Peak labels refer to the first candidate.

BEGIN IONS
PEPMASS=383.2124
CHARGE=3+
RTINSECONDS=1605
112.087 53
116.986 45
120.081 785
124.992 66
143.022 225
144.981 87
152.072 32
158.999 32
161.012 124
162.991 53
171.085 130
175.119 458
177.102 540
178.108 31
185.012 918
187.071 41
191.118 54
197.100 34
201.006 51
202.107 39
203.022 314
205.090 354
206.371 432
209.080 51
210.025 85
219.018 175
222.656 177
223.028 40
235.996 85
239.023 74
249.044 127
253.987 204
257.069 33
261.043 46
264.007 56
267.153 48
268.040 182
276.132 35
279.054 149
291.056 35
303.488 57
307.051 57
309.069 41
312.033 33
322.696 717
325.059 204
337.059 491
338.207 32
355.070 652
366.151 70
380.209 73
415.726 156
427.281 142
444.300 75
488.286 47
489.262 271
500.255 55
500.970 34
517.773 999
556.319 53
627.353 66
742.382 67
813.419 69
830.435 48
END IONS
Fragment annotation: 112.087 R-NH3 immonium, 120.081 F immonium, 175.119 y1, 222.656 y3^2, 276.132 internal GFA, 322.696 y5^2, 380.209 y6^2, 415.726 y7^2, 427.281 y3-NH3, 444.300 y3, 489.262 y8^2, 517.773 y9^2, 556.319 y4-NH3, 627.353 y5-NH3, 742.382 y6-NH3, 813.419 y7-NH3
Putative IDs: {"IGFADAEIRR": "99%"}
Modified residues: none
Elemental formula: C50H82N16O15
Calculated mass: 1146.6146 Da
Share of listed intensity explained: 38%
Cleavages seen: 7 of 9
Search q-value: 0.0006
Source protein: Translation initiation factor 2 subunit gamma (eif2g, Q8U082)
Taxon: Pyrococcus furiosus
Observed mass: 1146.615 Da
Residues whose order the peaks leave open: A6-E7, I8-R9

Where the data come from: Organism of origin: Pyrococcus furiosus. Structure-function study of archaeal RNA polymerase and Spt4/5 in Pyrococcus furiosus. Affinity purification-mass spectrometry compared His-tagged RNA polymerase (rpoD-tagged strain) pulldowns with a His-tag-only control strain to identify interacting proteins, four replicates each. Proteolytic enzyme: trypsin. Instrument of acquisition: Q Exactive HF.